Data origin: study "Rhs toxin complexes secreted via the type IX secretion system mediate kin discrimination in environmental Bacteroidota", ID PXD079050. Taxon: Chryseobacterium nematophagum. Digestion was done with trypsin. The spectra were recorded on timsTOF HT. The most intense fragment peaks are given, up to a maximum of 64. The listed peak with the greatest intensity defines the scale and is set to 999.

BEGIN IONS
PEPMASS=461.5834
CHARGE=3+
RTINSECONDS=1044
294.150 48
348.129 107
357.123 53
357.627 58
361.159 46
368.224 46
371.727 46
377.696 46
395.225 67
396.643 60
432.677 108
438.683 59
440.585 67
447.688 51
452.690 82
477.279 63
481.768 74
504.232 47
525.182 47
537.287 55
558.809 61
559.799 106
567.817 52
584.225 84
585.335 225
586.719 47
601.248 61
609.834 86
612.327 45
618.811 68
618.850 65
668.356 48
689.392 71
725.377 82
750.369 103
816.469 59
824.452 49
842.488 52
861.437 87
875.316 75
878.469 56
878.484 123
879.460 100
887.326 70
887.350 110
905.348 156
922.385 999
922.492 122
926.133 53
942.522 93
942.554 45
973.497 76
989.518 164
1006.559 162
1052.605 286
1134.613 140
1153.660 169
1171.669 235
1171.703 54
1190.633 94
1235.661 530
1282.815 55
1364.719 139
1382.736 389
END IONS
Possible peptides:
  FTQKKEEVVM[Oxidation]K [0.99]
PTMs: oxidation on M10
Monoisotopic mass: 1381.7275 Da
Precursor error: +0.6 ppm
Bonds covered: 7 of 10
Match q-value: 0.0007
Protein: Superoxide dismutase family protein (D1631_03185, A0A3M7TDQ3)
Protein positions: 41-51
Observed mass: 1381.728 Da
Order not fixed by the main ion series: E6-V9
Peak labels: 294.150 y2, 750.369 y6, 878.469 y7, 1006.559 y8, 1134.613 y9, 567.817 y9++, 1235.661 y10, 618.811 b10++, 861.437 y7-NH3, 942.554 y8-CH4SO, 989.518 y8-NH3, 558.809 y9-H2O++, 1171.669 y10-CH4SO, 609.834 y10-NH3++, 973.497 b8-NH3, 1382.736 p